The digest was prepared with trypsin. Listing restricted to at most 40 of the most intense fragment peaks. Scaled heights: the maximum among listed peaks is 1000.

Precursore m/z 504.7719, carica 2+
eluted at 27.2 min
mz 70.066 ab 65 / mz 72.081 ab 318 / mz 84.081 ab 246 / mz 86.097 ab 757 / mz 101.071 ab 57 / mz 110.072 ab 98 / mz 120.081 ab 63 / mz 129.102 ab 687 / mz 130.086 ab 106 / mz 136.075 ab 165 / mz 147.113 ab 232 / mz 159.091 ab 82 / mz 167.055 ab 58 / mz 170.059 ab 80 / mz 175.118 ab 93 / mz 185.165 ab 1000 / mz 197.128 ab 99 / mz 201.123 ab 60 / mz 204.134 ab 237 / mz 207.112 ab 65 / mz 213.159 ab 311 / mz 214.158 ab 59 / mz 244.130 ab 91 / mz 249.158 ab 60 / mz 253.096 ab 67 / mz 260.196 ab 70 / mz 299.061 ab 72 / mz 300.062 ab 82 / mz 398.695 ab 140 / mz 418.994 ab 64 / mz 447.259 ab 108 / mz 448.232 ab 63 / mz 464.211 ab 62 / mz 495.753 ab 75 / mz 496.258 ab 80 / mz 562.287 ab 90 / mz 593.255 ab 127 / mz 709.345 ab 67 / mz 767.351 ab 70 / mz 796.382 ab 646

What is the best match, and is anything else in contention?
LVSFDKDGK (99%)

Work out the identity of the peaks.
72.081 imm V
84.081 imm K-NH3
86.097 imm L/I
120.081 imm F
129.102 y1-H2O
130.086 y1-NH3
147.113 y1
185.165 a2
204.134 y2
213.159 b2
244.130 internal DK
398.695 y7++
447.259 b4
448.232 y8++
496.258 precursor-NH3++
562.287 b5
709.345 y6
796.382 y7

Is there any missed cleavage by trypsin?
1 altogether: after K6.

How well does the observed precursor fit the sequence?
The error is +0.5 ppm, given a calculated m/z of 504.7717.